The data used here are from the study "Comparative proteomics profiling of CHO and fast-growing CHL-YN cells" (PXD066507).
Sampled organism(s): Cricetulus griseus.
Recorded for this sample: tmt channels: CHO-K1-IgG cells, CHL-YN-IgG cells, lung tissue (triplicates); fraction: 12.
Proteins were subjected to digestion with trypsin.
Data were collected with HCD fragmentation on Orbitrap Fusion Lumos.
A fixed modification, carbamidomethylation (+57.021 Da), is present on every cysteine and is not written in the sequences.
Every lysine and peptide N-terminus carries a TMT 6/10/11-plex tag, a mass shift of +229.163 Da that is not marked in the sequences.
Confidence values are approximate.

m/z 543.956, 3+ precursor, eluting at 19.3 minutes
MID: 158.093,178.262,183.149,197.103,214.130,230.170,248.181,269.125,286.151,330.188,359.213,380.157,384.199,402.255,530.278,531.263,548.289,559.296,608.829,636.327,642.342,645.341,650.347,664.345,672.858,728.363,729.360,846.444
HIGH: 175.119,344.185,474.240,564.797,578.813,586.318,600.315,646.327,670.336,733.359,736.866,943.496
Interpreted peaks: 158.093 [y1-NH3] | 175.119 [y1] | 214.130 [internal-GR] | 230.170 [intact tag] | 286.151 [y2-NH3] | 344.185 [b4^2+] | 359.213 [b1] | 384.199 [b5-NH3^2+] | 474.240 [b2] | 531.263 [b3] | 559.296 [y5] | 564.797 [b9^2+] | 578.813 [y11^2+] | 600.315 [b10^2+] | 636.327 [y12^2+] | 646.327 [y6] | 664.345 [b11^2+] | 670.336 [b4-NH3] | 733.359 [y7] | 846.444 [y8] | 943.496 [y9]
Best match: EDGRPISSGAQQR 99%
Mods: only the fixed ones; Molecular formula: C63[13C]4H113N22[15N]O24; Backbone bonds with an ion: 12 of 12; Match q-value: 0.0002; Observed mass: 1628.846 Da